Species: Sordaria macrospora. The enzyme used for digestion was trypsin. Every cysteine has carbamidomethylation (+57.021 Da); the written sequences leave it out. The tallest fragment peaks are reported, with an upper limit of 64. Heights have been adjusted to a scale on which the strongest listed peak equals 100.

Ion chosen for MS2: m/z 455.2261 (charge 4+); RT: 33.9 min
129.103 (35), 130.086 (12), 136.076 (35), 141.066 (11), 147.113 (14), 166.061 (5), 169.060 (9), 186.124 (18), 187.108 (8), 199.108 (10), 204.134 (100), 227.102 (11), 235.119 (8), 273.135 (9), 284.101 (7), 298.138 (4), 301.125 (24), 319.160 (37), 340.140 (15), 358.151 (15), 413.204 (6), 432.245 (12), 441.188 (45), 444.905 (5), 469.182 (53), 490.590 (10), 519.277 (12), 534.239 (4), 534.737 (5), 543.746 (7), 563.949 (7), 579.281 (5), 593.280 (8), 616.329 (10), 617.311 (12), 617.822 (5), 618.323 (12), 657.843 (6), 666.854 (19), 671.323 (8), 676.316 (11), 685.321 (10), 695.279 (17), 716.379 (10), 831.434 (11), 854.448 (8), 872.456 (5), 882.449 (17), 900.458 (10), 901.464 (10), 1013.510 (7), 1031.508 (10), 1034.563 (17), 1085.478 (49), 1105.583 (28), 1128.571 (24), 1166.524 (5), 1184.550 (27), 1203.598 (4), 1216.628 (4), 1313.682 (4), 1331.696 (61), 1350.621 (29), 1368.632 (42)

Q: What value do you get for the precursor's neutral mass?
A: Take the m/z, subtract 1.00728, multiply what remains by 4, and you get 1816.875 Da.

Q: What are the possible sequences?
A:
* EGYHPEAYRVPSLDGK: 99%

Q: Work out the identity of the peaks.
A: y(1)-H2O (129.103), y(1)-NH3 (130.086), imm(Y) (136.076), y(1) (147.113), b(2)-H2O (169.060), y(2)-H2O (186.124), y(2)-NH3 (187.108), internal PE-CO (199.108), y(2) (204.134), internal PE (227.102), internal HP (235.119), internal PEA (298.138), y(3) (319.160), internal GYH (358.151), internal PSLD (413.204), y(4) (432.245), b(4)-H2O (469.182), y(5) (519.277), y(6) (616.329), y(11)++ (617.822), y(12)-NH3++ (657.843), b(6)-H2O (695.279), y(9) (1034.563), b(9)-H2O (1085.478), b(10)-H2O (1184.550), y(11)-H2O (1216.628), y(12)-H2O (1313.682), y(12) (1331.696), b(12)-H2O (1368.632)

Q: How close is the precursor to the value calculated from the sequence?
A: Calculation gives m/z 455.2259, hence an error of +0.5 ppm.

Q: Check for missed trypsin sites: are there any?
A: 1 left uncut: after R9.

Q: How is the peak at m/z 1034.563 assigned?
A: The ion at m/z 1034.563 is y(9), corresponding to the last 9 residues (YRVPSLDGK), charge 1+.